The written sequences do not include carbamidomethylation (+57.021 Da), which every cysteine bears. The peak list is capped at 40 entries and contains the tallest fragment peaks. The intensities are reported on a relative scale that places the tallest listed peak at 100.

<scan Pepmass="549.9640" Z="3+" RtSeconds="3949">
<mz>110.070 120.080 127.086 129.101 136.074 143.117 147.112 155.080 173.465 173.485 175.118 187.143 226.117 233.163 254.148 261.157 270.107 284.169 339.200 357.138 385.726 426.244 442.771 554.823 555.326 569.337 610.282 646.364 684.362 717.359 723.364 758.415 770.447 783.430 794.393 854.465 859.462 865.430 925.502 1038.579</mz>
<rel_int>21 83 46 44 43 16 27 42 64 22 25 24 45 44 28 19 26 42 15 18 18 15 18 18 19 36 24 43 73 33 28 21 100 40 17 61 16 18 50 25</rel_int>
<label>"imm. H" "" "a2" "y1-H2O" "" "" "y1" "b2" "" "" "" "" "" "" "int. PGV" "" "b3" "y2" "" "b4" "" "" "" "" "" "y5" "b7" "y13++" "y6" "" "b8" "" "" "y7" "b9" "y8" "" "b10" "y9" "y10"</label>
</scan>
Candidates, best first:
1. GPDSPGVLAAVDATIHK | 0.99
Chemical formula: C72H118N20O24 | Calculated mass: 1646.8628 Da | Error: +4.5 ppm | Matched intensity: 52% | Backbone bonds with an ion: 11 of 16 | Protein: Protein disulfide-isomerase A5 (ROHU_017027, A0A498NHN2) | Precursor neutral mass: 1646.870 Da | Order not shown by the fragments: G1-P2, P5-V7, A13-I15

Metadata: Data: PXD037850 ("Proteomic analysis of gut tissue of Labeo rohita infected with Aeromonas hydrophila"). Sample from Labeo rohita. Sample details: material: intestine tissue; treatment: vehicle (PBS injection); time: 48 hours post infection. Proteolysis: trypsin. Run on Orbitrap Fusion, fragmented with HCD.